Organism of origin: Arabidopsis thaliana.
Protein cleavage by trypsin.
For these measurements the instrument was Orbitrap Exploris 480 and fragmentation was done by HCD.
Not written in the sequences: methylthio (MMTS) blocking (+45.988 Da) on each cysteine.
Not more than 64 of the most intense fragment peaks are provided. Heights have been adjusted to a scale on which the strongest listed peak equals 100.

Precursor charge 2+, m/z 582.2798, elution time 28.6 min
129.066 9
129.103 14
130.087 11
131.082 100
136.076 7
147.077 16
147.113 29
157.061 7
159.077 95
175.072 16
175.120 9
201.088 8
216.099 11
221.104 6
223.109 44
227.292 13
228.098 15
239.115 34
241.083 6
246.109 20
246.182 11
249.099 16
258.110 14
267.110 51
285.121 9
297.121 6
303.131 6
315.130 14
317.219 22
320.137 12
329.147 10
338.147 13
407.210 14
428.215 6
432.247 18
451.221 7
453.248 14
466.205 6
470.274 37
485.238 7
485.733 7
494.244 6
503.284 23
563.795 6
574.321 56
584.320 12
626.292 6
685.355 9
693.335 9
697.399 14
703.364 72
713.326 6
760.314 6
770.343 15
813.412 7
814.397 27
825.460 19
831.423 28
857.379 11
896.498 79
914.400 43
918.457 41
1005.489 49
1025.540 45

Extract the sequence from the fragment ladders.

The 2+ precursor at m/z 582.2798 corresponds to a neutral mass of 1162.545 Da.

From a start of water plus a proton (19.018), the y ions read from the C-terminal end:
y1 147.113: +128.095 = K
y2 246.182: +99.069 = V
y3 317.219: +71.037 = A
y4 432.247: +115.028 = D
y5 503.284: +71.037 = A
y6 574.321: +71.037 = A
y7 703.364: +129.043 = E
y8 831.423: +128.059 = Q
y9 918.457: +87.034 = S
y10 1005.489: +87.032 = S
Mass difference, last y ion to MH+: 158.06 = tentatively A + S, or G + T, order unknown

b series, read from the N-terminus, beginning at a proton (1.007):
b2 159.077: +158.070 = tentatively A + S, or G + T, order unknown
b3 246.109: +87.032 = S

Partial sequence: [158.070 Da]SSQEAADAVK.

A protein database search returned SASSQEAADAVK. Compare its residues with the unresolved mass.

158.070: SA, 158.069 by calculation
The whole peptide comes to 1162.547 Da, against 1162.545 measured.

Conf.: confident, 99%
Peak annotations: y1-H2O+ 129.10, y1-NH3+ 130.09, a2+ 131.08, int SS-CO 147.08, y1+ 147.11, int SS-H2O 157.06, b2+ 159.08, int SS 175.07, int EA 201.09, int SQ 216.10, b3-H2O+ 228.10, b3+ 246.11, y2+ 246.18, int QE 258.11, int SSQ-H2O 285.12, int SSQ 303.13, b4-H2O+ 315.13, y3+ 317.22, int QEA 329.15, y8-H2O++ 407.21, y4+ 432.25, y9-NH3++ 451.22, y10-H2O++ 494.24, y5+ 503.28, y6+ 574.32, y7-H2O+ 685.36, y7+ 703.36, y8-H2O+ 813.41, y8-NH3+ 814.40, y8+ 831.42, y9+ 918.46, y10+ 1005.49